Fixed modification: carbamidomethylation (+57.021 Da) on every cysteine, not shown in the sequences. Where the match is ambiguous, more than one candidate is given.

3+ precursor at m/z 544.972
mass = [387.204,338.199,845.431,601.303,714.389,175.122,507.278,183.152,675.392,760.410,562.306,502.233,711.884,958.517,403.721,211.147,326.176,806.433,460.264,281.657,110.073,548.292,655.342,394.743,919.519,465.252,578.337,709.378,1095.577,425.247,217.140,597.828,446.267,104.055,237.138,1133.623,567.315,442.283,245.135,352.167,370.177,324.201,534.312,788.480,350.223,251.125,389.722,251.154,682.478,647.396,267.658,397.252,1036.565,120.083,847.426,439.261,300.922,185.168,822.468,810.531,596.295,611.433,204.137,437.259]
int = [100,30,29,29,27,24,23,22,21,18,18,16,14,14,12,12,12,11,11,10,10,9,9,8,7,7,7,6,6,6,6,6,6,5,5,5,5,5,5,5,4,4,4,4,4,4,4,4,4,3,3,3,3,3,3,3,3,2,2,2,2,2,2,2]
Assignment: LPLDVHLMIVDPDR
Match probability: 0.99
Modified residues: none
Source protein: Ribulose-phosphate 3-epimerase (rpe, A0A1D2LDR8)
Location: 60-73
Species: Brochothrix thermosphacta
Precursor neutral mass: 1631.894 Da
Stretches of unproven order: P12-D13
Matched peaks:
104.055: Imm-M
110.073: Imm-H
175.122: y(1)+
183.152: a(2)+
211.147: b(2)+
217.140: internal LM-CO
237.138: internal VH
245.135: internal LM
251.154: internal HL
326.176: internal PLD
338.199: b(6)++
350.223: internal VHL
352.167: internal DVH
370.177: y(3)-NH3+
387.204: y(3)+
394.743: b(7)++
425.247: internal PLDV
439.261: b(4)+
460.264: b(8)++
465.252: internal LDVH
502.233: y(4)+
507.278: y(13)+++
548.292: y(9)++
562.306: internal PLDVH
597.828: y(10)++
601.303: y(5)+
647.396: a(6)+
655.342: y(11)++
675.392: b(6)+
711.884: y(12)++
714.389: y(6)+
760.410: y(13)++
788.480: b(7)+
845.431: y(7)+
919.519: b(8)+
958.517: y(8)+
1095.577: y(9)+

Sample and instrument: Experimental condition: material: bacterial cells; medium: meat simulation medium; time: exponential growth phase. Proteins were subjected to digestion with trypsin. Acquisition details: instrument Q Exactive HF-X, fragmentation HCD.